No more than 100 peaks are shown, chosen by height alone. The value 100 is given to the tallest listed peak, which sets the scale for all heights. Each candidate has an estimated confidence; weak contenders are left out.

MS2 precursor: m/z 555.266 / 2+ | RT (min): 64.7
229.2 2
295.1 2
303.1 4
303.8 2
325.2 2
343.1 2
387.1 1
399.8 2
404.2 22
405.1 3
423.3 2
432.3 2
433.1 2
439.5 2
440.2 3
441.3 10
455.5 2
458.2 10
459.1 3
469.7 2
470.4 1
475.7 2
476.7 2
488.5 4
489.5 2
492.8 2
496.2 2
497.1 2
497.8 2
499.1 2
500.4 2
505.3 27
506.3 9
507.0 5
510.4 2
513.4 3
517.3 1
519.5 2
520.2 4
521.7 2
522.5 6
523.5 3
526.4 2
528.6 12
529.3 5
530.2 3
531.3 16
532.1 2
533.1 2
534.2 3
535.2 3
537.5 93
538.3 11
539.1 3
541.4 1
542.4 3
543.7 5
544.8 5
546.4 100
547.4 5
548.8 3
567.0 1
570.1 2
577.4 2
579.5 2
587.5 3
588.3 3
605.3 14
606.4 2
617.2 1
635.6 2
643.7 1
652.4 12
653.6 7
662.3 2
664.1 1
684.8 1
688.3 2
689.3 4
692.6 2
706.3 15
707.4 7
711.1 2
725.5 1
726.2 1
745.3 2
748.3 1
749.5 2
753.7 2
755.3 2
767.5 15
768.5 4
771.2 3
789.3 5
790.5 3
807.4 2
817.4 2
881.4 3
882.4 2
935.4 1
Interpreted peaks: b3 (343.1), y3 (404.2), y3 isotope (405.1), b4-18 (440.2), y7^2+ or b4-17 (441.3), b4 (458.2), b4 isotope (459.1), y4 (505.3), y4 isotope (506.3), p-18^2+ (546.4), b5-17 (588.3), b5 (605.3), b5 isotope (606.4), y5 (652.4), b6-17 (689.3), b6 (706.3), b6 isotope (707.4), y6 (767.5), y6 isotope (768.5), b7-18 (789.3), b7 (807.4), y7 (881.4), y7 isotope (882.4)
Sequence: [Formyl]-SLNDFTTQR (good)
Modified residues: formylation on the N-terminus
Formula: C46H72N14O18
Calculated monoisotopic mass: 1108.5149 Da
Backbone bonds with an ion: 6 of 8
Source protein: Myosin-6 (Myh6, Q02566)
Location: 1271-1279
Observed mass: 1108.517 Da

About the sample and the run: Sample: Mus musculus. Conditions of this sample: material: heart; extract: phosphopeptide enrichment (Fe-IMAC); method: LTQ Orbitrap Velos, CID ion trap MS/MS. Peptides were produced with trypsin as the protease. The method of fragmentation was CID. Fragment m/z values are accurate only to about 0.5.